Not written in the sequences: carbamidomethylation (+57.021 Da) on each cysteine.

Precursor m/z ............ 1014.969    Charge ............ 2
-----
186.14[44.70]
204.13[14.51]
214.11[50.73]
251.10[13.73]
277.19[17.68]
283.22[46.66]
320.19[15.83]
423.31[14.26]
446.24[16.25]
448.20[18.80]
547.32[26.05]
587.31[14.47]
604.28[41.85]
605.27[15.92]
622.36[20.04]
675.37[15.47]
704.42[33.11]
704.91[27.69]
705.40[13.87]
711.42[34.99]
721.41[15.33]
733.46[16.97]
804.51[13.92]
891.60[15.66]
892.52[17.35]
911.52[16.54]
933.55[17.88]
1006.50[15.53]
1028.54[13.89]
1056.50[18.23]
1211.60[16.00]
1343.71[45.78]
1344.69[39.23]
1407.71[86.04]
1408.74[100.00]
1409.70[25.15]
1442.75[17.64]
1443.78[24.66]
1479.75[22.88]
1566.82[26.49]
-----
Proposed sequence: NVSYSAPVMM[+15.9949]EASVVEDGK, probability 0.55; or NVSYSAPVM[+15.9949]MEASVVEDGK, probability 0.40
Protein: DNA-directed RNA polymerase subunit beta (Nmar_0347, A9A459)
Residues: 89-107
Species: Nitrosopumilus maritimus
Marked peaks (best match):
186.14 → a2
204.13 → y2
214.11 → b2
283.22 → b3-H2O
446.24 → b4-H2O
448.20 → y4
547.32 → y5
604.28 → b6-H2O
622.36 → b6
704.42 → y13++
733.46 → y7
804.51 → y8
933.55 → y9
1211.60 → y11
1407.71 → y13

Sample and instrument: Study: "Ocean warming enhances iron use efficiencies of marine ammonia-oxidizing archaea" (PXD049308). The analysed material came from Nitrosopumilus maritimus SCM1. Mid-exponential cells; proteins extracted by modified bead-beating method, trypsin digested; LC-MS/MS on Dionex nanoLC coupled to Thermo Orbitrap Fusion. The sample: strain: SCM1; material: whole cells; medium: trace metal clean medium with 1 mM ammonia. Digestion: trypsin. The peptides were measured on Orbitrap Fusion. The fragment scans are low resolution (about ±0.5 m/z).